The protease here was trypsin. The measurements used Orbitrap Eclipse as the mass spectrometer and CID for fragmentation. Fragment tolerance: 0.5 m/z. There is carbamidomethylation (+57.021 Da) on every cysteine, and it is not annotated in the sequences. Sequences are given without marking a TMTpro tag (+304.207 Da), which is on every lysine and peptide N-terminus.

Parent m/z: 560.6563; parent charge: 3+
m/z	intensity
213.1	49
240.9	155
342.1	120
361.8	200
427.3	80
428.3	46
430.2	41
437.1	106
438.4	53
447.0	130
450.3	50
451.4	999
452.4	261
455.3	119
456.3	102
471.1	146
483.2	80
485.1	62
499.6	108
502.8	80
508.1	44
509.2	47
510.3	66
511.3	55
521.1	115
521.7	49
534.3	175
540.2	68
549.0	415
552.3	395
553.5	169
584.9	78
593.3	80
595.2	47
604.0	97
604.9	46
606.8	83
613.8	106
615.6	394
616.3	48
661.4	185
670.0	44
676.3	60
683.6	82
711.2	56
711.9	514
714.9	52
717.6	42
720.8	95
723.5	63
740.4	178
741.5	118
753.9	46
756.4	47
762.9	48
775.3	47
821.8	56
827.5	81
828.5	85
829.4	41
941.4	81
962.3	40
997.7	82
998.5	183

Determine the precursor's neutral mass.
Result 1678.947 Da; calc: (m/z − 1.00728) × 3.

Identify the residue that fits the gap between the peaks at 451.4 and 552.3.
A difference of 100.9 is observed; it matches threonine (T), residue mass 101.0.

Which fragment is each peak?
451.4: y1 +K; 552.3: y2 +T; 740.4: y4 +TS; 997.7: y6 +QE; 499.6: y6++; 342.1: b4++; 471.1: b6++ +QE; 521.1: b7++ +T; 615.6: b9++ +ST; 534.3: y2-H2O; 452.4: y1 isotope; 553.5: y2 isotope

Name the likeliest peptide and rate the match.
{"LAGHQETSTK": "very likely"}

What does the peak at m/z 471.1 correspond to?
The peak at m/z 471.1 is b6++: the first 6 residues (LAGHQE), charge 2+.

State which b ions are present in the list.
b4, b6, b7 and b9.

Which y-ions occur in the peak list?
y1, y2, y4 and y6.